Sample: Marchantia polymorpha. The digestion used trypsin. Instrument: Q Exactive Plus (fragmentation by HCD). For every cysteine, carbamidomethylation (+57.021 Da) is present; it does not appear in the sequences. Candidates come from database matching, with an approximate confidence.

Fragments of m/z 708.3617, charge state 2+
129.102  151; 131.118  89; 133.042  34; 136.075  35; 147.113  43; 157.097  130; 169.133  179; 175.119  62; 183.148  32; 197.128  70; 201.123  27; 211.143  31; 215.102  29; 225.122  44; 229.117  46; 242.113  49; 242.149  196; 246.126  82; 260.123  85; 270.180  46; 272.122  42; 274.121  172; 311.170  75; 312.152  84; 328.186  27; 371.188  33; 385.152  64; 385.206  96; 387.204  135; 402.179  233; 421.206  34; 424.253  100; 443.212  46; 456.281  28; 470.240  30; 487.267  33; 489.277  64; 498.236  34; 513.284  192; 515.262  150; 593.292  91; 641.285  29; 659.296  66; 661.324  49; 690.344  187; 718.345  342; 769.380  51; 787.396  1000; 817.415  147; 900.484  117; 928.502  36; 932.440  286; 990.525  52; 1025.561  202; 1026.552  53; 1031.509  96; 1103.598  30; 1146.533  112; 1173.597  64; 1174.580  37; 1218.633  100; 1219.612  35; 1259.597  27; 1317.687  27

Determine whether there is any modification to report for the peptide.
None.

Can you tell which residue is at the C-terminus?
Arginine [R].

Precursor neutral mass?
Multiplying (m/z − 1.00728) by 2 gives a neutral mass of 1414.709 Da.

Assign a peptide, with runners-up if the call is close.
1. GVLDVDVGGDSNIR [99%]

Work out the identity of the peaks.
y1 175.12 | y4 489.28 | y6 661.32 | y7 718.35 | y8 817.42 | y9 932.44 | y10 1031.51 | y11 1146.53 | b2 157.10 | b3 270.18 | b4 385.21 | a2 129.10 | internal DVG 272.12 | internal VLD 328.19 | internal LDVD 443.21
Apparently also in the isolation window: LQCLIPPPEGYK [z=2] - y1 147.11 | b2 242.15 | b3 402.18 | b4 515.26 | y5 593.29 | y6 690.34 | y7 787.40 | y8 900.48 | y10 1173.60